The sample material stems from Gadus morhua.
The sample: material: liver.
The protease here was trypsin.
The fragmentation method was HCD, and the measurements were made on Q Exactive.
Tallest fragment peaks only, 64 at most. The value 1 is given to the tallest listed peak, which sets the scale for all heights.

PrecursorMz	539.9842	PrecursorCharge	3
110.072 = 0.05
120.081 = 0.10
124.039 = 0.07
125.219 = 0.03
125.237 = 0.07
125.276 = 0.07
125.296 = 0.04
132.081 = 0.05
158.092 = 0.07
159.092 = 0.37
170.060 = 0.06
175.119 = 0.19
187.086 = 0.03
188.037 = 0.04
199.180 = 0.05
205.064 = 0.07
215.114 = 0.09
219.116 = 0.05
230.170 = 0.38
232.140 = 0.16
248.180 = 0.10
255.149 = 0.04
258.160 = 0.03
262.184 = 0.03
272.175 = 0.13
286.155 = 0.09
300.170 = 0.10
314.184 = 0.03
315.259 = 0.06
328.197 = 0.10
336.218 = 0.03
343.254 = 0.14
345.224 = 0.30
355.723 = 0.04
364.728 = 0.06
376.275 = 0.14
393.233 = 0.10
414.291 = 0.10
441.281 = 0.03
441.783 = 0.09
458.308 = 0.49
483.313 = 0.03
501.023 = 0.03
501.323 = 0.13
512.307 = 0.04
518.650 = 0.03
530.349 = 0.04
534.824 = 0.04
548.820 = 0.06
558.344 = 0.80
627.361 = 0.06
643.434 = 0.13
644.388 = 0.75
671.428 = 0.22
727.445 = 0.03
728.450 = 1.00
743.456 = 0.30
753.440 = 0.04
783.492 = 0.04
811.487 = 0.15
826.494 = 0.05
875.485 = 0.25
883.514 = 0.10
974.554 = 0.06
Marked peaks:
ion	m/z
y1 +R	175.119
y2 +G	232.140
y3 +I	345.224
y4 +I	458.308
y5 +W	644.388
y6 +V	743.456
b1 +[TMT6plex]-L	343.254
b2 +A	414.291
b3 +S	501.323
b4 +G	558.344
b5 +L	671.428
b6 +G	728.450
b7 +M[Oxidation]	875.485
b8 +V	974.554
y1-NH3	158.092
y2-NH3	215.114
y3-NH3	328.197
y4-NH3	441.281
y5-NH3	627.361
y5-NH3++	314.184
y7-CH4SO	826.494
y8-CH4SO	883.514
b3-H2O	483.313
b7-CH4SO	811.487
a1	315.259
a4	530.349
a5	643.434
p-CH4SO+++	518.650
GM[Oxidation] internal	205.064
VW-CO internal	258.160
WI-CO internal	272.175
VW internal	286.155
WI internal	300.170
immonium W	159.092
intact tag	230.170
Match: [TMT6plex]-LASGLGM[Oxidation]VWIIGR (99%)
PTMs: a TMT 6/10/11-plex tag on the N-terminus and oxidation on M7
Formula: C71[13C]4H125N18[15N]O18S
Calculated monoisotopic mass: 1616.9275 Da
Error: +2.0 ppm
Explained intensity: 81%
Bond coverage: 12 of 12
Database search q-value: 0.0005
Source protein: Glutathione S-transferase 3, mitochondrial (mgst3a, A0A8C5F970)
Taxon: Gadus morhua
Neutral mass: 1616.931 Da